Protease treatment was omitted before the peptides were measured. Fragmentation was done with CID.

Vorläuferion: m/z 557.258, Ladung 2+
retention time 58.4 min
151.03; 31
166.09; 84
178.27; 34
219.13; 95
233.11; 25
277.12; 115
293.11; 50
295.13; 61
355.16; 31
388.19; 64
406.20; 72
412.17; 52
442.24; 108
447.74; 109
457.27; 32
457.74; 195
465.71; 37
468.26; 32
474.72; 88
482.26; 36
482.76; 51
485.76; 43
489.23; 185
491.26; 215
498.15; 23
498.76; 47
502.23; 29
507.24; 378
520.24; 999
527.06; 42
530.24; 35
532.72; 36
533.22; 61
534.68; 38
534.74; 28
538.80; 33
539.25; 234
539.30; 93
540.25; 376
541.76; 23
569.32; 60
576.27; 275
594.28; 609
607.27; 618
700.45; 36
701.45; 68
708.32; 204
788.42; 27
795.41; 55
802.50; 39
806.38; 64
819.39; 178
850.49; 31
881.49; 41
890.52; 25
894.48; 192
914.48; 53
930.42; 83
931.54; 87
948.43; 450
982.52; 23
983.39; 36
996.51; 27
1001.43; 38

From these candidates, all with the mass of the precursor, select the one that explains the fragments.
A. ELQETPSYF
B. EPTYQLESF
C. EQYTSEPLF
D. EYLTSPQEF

It is D, EYLTSPQEF. Ion types: b and y; matched: 2 for A, 2 for B, 2 for C and 11 for D.

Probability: 99%
Fragment matches:
166.09: y1
295.13: y2
520.24: y4
607.27: y5
708.32: y6
293.11: b2
406.20: b3
507.24: b4
594.28: b5
819.39: b7
948.43: b8
277.12: y2-H2O
502.23: y4-H2O
388.19: b3-H2O
489.23: b4-H2O
576.27: b5-H2O
930.42: b8-H2O
355.16: PQE internal